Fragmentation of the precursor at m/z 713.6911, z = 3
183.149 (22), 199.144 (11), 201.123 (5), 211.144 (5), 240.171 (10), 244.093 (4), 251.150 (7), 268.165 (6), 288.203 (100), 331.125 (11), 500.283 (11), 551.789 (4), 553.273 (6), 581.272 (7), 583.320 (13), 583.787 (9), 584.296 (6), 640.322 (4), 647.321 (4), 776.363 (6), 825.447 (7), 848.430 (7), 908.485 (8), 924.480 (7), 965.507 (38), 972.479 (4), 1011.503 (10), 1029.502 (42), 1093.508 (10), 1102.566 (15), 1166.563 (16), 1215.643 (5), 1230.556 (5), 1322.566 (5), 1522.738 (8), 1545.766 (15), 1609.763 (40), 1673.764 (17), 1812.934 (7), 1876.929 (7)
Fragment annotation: 288.20 y2+; 500.28 y4+; 647.32 y5+; 776.36 y6+; 1093.51 y9+; 1230.56 y10+; 1673.76 y15+; 199.14 b2+; 583.32 y5-CH4SO+; 825.45 y7-CH4SO+; 972.48 y8-CH4SO+; 1029.50 y9-CH4SO+; 1166.56 y10-CH4SO+; 1522.74 y14-CH4SO+; 1609.76 y15-CH4SO+; 1876.93 y18-CH4SO+; 1011.50 y19-H2O++; 244.09 internal GAD; 268.17 internal GPI; 331.13 internal SGAD
Interpretation: VVGPISGADLHGM[+15.9949]LEM[+15.9949]PDLR
Estimated probability: 0.90
Modifications: oxidation on M13 and oxidation on M16; Formula: C91H151N25O30S2; Mass error: +0.7 ppm; Share of listed intensity explained: 64%; Backbone bonds with an ion: 8 of 19; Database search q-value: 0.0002; Source protein: Desmoglein-1 (DSG1, Q02413); Protein positions: 868-887; Species: Homo sapiens; Measured neutral mass: 2138.051 Da; Stretches of unproven order: G3-I5, S6-L10, G12-L14, P17-D18, L19-R20

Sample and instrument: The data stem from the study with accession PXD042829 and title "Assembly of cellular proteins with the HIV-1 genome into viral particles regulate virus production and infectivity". The sample under study is from Homo sapiens. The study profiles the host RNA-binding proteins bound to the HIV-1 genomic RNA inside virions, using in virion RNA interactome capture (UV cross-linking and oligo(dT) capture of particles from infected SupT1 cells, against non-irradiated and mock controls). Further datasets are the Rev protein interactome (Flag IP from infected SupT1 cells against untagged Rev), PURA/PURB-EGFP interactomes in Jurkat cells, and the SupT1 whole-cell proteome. The sample: strain: SupT1; material: Flag immunoprecipitate from cell lysate. Protein digestion was performed with trypsin. What were the spectra measured on? Q Exactive. Note that fragments of known charge are reported as if singly charged.